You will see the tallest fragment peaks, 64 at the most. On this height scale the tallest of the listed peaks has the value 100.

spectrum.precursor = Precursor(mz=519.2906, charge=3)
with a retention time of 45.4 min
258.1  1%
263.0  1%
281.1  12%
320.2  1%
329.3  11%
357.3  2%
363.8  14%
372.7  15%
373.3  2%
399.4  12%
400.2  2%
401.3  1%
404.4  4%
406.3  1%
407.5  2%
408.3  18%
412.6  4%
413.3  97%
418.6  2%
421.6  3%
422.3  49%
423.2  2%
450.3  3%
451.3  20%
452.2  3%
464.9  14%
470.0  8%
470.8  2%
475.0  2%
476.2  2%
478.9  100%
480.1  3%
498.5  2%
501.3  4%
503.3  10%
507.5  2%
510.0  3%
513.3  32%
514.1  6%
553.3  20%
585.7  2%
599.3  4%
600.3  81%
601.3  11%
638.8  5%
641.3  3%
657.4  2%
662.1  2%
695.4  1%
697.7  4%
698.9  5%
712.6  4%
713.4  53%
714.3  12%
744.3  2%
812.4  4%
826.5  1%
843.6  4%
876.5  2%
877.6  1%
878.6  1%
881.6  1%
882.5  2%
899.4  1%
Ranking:
* [TMTpro]-HTNSVIC[Methylthio]K[TMTpro] (secure, 99%)
Precursor mass error: -0.5 ppm; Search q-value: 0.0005; From protein: Protein sprouty homolog 4 (SPRY4, Q9C004); Location: 277-284; Protein's organism: Homo sapiens; Order taken from the database: H1-T2
Assignments:
ion	m/z
b_6++	478.9
b_5-H2O++	413.3
y_2	600.3
y_3	713.4
b_5++	422.3
p-H2O+++	513.3
y_1	451.3
b_7++	553.3
b_4++	372.7
b_4-H2O++	363.8
y_3 isotope	714.3
y_2 isotope	601.3
b_3++	329.3
b_6-H2O++	470.0
b_5	843.6
y_4	812.4
y_1 isotope	452.2
y_5++	450.3
y_6++	507.5
b_4	744.3

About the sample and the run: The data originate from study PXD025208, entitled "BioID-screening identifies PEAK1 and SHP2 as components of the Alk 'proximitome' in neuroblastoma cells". The sample was prepared from Homo sapiens. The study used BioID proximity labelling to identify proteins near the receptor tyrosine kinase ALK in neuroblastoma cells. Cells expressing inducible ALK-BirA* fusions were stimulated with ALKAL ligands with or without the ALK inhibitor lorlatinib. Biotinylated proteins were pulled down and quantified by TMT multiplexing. The sample: strain: neuroblastoma cell line expressing inducible ALK-BirA*; material: cells; extract: streptavidin pull-down of biotinylated proteins. Cleaved with trypsin. The spectra come from Orbitrap Fusion Lumos, and fragmentation was by CID. The fragment scans are low resolution (about ±0.5 m/z).